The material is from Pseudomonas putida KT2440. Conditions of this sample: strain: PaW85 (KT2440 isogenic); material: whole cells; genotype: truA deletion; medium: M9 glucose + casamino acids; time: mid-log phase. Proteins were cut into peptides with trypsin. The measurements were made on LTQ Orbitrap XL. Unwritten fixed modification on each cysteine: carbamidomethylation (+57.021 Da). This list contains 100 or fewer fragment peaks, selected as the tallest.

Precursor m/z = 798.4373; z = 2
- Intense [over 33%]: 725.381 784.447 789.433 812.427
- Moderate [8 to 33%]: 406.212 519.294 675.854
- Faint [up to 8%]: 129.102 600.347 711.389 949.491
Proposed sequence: SVSGRLPN(+0.98)HKLCVK 99%
Modifications: deamidation on N8 | Chemical formula: C68H118N22O20S | Calculated monoisotopic mass: 1594.8613 Da | Error: -0.8 ppm | Protein's organism: Pseudomonas putida | Measured neutral mass: 1594.860 Da | Order taken from the database: S1-L6, P7-N8
Annotated peaks: y(1)-H2O = 129.102; y(3) = 406.212; y(4) = 519.294; b(6) = 600.347; b(12)^2+ = 675.854; b(13)^2+ = 725.381; y(6) = 784.447; precursor-H2O^2+ = 789.433; b(8) = 812.427; b(9) = 949.491